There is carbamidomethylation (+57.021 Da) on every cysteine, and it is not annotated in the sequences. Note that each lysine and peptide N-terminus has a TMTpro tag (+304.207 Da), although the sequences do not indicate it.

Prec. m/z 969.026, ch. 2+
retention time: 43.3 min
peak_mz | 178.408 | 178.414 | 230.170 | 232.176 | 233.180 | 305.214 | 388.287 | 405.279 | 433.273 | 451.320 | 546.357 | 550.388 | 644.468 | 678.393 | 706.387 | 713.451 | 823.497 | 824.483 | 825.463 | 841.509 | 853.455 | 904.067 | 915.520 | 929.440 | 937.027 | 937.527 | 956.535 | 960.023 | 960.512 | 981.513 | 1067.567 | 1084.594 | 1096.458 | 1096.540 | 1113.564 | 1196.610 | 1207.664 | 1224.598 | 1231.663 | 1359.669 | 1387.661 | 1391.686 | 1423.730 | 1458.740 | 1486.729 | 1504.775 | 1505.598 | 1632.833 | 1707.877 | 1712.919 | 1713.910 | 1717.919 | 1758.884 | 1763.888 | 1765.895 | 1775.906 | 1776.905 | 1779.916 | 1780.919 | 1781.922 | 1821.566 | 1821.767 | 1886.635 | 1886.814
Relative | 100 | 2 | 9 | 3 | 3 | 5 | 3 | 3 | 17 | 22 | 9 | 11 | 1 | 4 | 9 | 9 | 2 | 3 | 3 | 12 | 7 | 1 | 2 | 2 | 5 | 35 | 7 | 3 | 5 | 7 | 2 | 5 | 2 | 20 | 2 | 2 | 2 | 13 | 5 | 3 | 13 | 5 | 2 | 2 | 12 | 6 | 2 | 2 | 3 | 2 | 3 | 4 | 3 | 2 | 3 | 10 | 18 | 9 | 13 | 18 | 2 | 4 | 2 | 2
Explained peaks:
| m/z | ion |
|---|---|
| 305.214 | whole tag |
| 405.279 | a1 |
| 433.273 | b1 |
| 451.320 | y1 |
| 546.357 | b2 |
| 550.388 | y2 |
| 678.393 | a3 |
| 706.387 | b3 |
| 713.451 | y3 |
| 823.497 | y4-H2O |
| 824.483 | y4-NH3 |
| 825.463 | a4 |
| 841.509 | y4 |
| 853.455 | b4 |
| 956.535 | y5 |
| 960.023 | precursor-H2O 2+ |
| 960.512 | precursor-NH3 2+ |
| 981.513 | b5 |
| 1067.567 | y6-NH3 |
| 1084.594 | y6 |
| 1096.540 | b6 |
| 1196.610 | a7 |
| 1224.598 | b7 |
| 1231.663 | y7 |
| 1359.669 | a8 |
| 1387.661 | b8 |
| 1391.686 | y8 |
| 1458.740 | a9 |
| 1486.729 | b9 |
| 1504.775 | y9 |
Top candidate: QLCFQDQYVK [99%]
Modifications: only the fixed ones; Molecular formula: C75[13C]14H139N17[15N]4O24S; Bonds covered: 9 of 9; Protein: Gem-associated protein 5 (GEMIN5, Q8TEQ6); Order not shown by the fragments: none

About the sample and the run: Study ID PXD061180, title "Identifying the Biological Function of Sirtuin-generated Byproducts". The biological material was derived from Homo sapiens. Conditions of this sample: strain: HCT116; material: cell lysate; extract: soluble fraction after 48-58 °C heat gradient; multiplexed treatments: water control, O-acetyl-ADP-ribose, ADP-ribose, nicotinamide, NAD, AMP (1 mM each). The protein sample was treated with trypsin for digestion. Fragmentation by HCD; spectra measured on Orbitrap Fusion Lumos.